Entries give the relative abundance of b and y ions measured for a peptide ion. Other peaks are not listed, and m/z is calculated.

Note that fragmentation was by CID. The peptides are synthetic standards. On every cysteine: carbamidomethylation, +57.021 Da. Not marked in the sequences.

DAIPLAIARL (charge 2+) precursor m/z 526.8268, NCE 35
187.071	6	b2
272.184	7	y5 2+
288.203	3	y2
300.155	31	b3
359.240	9	y3
377.253	65	y7 2+
397.208	1	b4
433.795	7	y8 2+
461.279	30	b9 2+
469.313	1	y9 2+
472.324	4	y4
510.292	2	b5
543.361	5	y5
581.329	4	b6
656.445	1	y6
694.413	8	b7
753.498	100	y7
765.451	3	b8
866.582	1	y8
921.552	4	b9

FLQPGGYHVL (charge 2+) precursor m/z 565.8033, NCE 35
231.170	1	y2
261.160	14	b2
323.171	3	y6 2+
368.229	2	y3
389.218	36	b3
435.727	17	y8 2+
450.722	1	b8 2+
486.271	3	b4
492.269	1	y9 2+
500.256	8	b9 2+
531.293	2	y4
543.293	2	b5
588.314	1	y5
600.314	1	b6
645.336	2	y6
742.388	100	y7
763.377	1	b7
870.447	10	y8
900.436	1	b8
983.531	1	y9
999.505	1	b9

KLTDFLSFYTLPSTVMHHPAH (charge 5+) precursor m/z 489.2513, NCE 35
154.413	1	y4 3+
156.077	5	y1
162.587	1	y3 2+
172.121	1	b3 2+
200.100	1	y5 3+
227.114	1	y2
231.116	1	y4 2+
242.186	1	b2
243.780	1	y6 3+
303.168	3	b5 2+
310.485	1	y8 3+
324.167	3	y3
343.234	2	b3
359.710	27	b6 2+
365.166	1	y6 2+
371.847	76	y10 3+
403.226	26	b7 2+
409.541	4	y11 3+
414.700	5	y7 2+
443.224	13	y12 3+
458.261	12	b4
461.226	9	y4
465.224	8	y8 2+
476.761	4	b8 2+
497.578	12	y13 3+
508.740	5	y9 2+
546.601	2	y14 3+
557.267	83	y10 2+
558.292	12	b9 2+
575.612	100	y15 3+
598.284	3	y5
605.329	73	b5
608.816	17	b10 2+
613.809	41	y11 2+
661.341	1	b17 3+
662.329	1	y17 3+
664.332	18	y12 2+
665.358	11	b11 2+
700.672	2	y18 3+
718.413	24	b6
729.325	1	y6
734.354	1	y19 3+
739.378	1	b19 3+
745.864	47	y13 2+
757.401	1	b13 2+
763.057	1	b20 3+
772.049	1	y20 3+
805.445	6	b7
819.398	1	y14 2+
828.393	1	y7
857.459	1	b15 2+
919.456	1	y16 2+
929.441	1	y8
952.514	1	b8
991.508	1	b17 2+
1016.473	1	y9
1115.577	1	b9
1216.625	1	b10

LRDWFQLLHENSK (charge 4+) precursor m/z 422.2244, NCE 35
135.600	1	b2 2+
147.113	1	y1
193.113	1	b3 2+
205.435	1	y5 3+
234.145	1	y2
239.119	1	y4 2+
243.129	1	y6 3+
270.192	2	b2
280.824	1	y7 3+
286.153	10	b4 2+
307.648	17	y5 2+
323.510	5	y8 3+
348.188	1	y3
359.687	25	b5 2+
364.190	16	y6 2+
372.533	14	y9 3+
385.219	4	b3
403.889	9	b9 3+
434.559	2	y10 3+
446.903	1	b10 3+
477.230	28	y4
480.259	6	b7 2+
484.762	100	y8 2+
484.918	100	b11 3+
513.928	1	b12 3+
524.935	5	y12 3+
536.801	1	b8 2+
558.296	22	y9 2+
571.299	10	b4
614.289	10	y5
651.336	1	y10 2+
669.851	1	b10 2+
708.849	1	y11 2+
718.367	4	b5
727.373	1	y6
840.457	1	y7
846.426	1	b6
959.510	1	b7

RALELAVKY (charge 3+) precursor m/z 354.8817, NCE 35
171.118	8	b3 2+
182.081	20	y1
205.126	1	y3 2+
228.146	44	b2
235.640	4	b4 2+
240.644	11	y4 2+
292.182	13	b5 2+
297.186	17	y5 2+
310.176	5	y2
327.700	29	b6 2+
341.230	7	b3
361.708	1	y6 2+
377.235	4	b7 2+
409.245	37	y3
418.250	3	y7 2+
441.282	4	b8 2+
453.768	1	y8 2+
470.272	29	b4
480.282	100	y4
583.356	12	b5
593.366	8	y5
654.393	1	b6
722.408	1	y6
753.462	1	b7

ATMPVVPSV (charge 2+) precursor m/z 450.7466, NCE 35
173.092	1	b2
205.118	3	y2
302.171	62	y3
304.133	1	b3
401.185	8	b4
401.239	8	y4
500.254	8	b5
500.308	8	y5
597.361	3	y6
599.322	100	b6
696.375	2	b7
728.401	1	y7
783.407	4	b8
829.449	1	y8

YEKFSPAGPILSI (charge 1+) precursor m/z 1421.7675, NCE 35
421.208	1	b3
542.355	5	y5
568.277	2	b4
599.376	13	y6
655.309	8	b5
670.413	6	y7
752.361	3	b6
767.466	100	y8
823.398	21	b7
854.498	39	y9
880.420	26	b8
977.473	3	b9
1001.567	4	y10
1090.557	24	b10
1129.662	25	y11
1203.641	38	b11
1258.704	4	y12
1290.673	13	b12